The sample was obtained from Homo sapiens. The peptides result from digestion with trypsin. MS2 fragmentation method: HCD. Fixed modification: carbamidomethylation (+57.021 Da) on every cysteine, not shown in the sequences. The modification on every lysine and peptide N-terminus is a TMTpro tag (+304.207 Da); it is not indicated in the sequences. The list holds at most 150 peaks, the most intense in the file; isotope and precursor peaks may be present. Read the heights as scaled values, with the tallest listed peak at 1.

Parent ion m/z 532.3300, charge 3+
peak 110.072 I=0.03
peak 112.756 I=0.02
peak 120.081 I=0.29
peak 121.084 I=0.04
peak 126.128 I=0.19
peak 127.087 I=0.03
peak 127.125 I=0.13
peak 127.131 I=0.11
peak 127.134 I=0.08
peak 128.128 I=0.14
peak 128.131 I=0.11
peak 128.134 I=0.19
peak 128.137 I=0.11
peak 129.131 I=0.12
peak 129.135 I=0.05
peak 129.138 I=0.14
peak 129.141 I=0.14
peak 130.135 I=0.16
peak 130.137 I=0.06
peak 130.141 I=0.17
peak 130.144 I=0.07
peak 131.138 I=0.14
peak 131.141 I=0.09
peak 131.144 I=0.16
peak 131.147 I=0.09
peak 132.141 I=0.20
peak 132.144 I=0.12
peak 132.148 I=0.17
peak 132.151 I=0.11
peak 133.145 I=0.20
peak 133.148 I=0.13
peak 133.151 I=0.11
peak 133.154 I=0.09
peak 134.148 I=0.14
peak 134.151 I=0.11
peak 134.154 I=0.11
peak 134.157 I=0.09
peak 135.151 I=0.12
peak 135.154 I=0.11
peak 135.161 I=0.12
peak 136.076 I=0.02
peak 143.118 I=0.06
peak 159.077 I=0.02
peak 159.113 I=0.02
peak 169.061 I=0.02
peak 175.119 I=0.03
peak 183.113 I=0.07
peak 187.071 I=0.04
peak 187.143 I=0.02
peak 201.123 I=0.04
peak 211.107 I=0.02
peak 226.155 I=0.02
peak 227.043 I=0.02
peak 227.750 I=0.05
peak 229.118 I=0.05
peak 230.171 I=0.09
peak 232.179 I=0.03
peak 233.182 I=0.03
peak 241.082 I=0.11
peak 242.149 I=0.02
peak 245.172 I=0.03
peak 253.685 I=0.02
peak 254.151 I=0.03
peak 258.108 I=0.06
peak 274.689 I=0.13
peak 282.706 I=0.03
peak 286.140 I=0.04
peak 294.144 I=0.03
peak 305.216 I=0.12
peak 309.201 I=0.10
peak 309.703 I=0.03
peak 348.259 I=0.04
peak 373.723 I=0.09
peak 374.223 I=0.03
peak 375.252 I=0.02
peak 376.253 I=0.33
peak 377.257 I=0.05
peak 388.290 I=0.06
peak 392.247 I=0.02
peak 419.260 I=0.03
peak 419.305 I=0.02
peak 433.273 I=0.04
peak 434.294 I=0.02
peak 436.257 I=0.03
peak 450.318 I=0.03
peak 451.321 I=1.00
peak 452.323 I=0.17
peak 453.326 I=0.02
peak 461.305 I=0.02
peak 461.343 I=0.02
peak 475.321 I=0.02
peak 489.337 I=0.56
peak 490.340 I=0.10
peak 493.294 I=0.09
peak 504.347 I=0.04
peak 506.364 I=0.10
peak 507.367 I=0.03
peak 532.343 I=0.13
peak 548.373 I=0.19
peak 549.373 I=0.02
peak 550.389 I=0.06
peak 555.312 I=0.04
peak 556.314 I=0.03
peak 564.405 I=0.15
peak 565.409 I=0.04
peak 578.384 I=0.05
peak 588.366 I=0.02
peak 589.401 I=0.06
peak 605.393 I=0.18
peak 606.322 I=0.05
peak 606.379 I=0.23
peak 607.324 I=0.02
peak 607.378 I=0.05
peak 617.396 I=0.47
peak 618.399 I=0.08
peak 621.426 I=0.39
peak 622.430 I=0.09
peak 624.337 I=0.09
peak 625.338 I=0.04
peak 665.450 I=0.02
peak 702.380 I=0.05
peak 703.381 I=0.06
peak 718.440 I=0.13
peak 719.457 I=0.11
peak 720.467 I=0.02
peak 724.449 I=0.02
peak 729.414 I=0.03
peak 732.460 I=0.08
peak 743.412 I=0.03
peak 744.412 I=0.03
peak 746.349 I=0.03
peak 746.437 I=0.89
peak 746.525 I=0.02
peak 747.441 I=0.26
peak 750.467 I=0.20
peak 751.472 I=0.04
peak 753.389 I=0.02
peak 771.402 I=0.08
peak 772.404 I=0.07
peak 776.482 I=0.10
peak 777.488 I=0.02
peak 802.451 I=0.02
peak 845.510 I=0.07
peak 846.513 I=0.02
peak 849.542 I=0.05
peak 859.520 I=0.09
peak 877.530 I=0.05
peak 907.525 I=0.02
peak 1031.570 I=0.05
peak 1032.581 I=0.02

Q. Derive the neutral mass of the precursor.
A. Multiplying (m/z − 1.00728) by 3 gives a neutral mass of 1593.968 Da.

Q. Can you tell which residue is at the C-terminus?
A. Lysine (K)

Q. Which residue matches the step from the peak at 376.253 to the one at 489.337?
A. They sit 113.084 apart, and that matches leucine or isoleucine (L/I) (residue mass 113.084).

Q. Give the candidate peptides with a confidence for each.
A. ALQEVEGLK 0.99

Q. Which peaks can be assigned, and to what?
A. 126.128 (reporter ion), 127.125 (reporter ion), 127.131 (reporter ion), 127.134 (reporter ion), 128.128 (reporter ion), 128.131 (reporter ion), 128.134 (reporter ion), 128.137 (reporter ion), 129.131 (reporter ion), 129.135 (reporter ion), 129.138 (reporter ion), 129.141 (reporter ion), 130.135 (reporter ion), 130.137 (reporter ion), 130.141 (reporter ion), 130.144 (reporter ion), 131.138 (reporter ion), 131.141 (reporter ion), 131.144 (reporter ion), 131.147 (reporter ion), 132.141 (reporter ion), 132.144 (reporter ion), 132.148 (reporter ion), 132.151 (reporter ion), 133.145 (reporter ion), 133.148 (reporter ion), 133.151 (reporter ion), 133.154 (reporter ion), 134.148 (reporter ion), 134.151 (reporter ion), 134.154 (reporter ion), 134.157 (reporter ion), 135.151 (reporter ion), 135.154 (reporter ion), 135.161 (reporter ion), 159.077 (EG-CO internal), 169.061 (EG-H2O internal), 187.071 (EG internal), 201.123 (EV-CO internal), 211.107 (EV-H2O internal), 229.118 (EV internal), 242.149 (LQ internal), 258.108 (QE internal), 282.706 (y2++), 286.140 (VEG internal), 305.216 (cleaved tag), 348.259 (a1), 376.253 (b1), 377.257 (b1 13C), 434.294 (y1-NH3), 451.321 (y1), 452.323 (y1 13C), 453.326 (y1 13C2), 461.343 (a2), 489.337 (b2), 490.340 (b2 13C), 564.405 (y2), 565.409 (y2 13C), 589.401 (a3), 617.396 (b3), 618.399 (b3 13C), 621.426 (y3), 622.430 (y3 13C), 718.440 (a4), 729.414 (b4-NH3), 732.460 (y4-H2O), 746.437 (b4), 747.441 (b4 13C), 750.467 (y4), 751.472 (y4 13C), 845.510 (b5), 846.513 (b5 13C), 849.542 (y5), 1031.570 (b7), 1032.581 (b7 13C)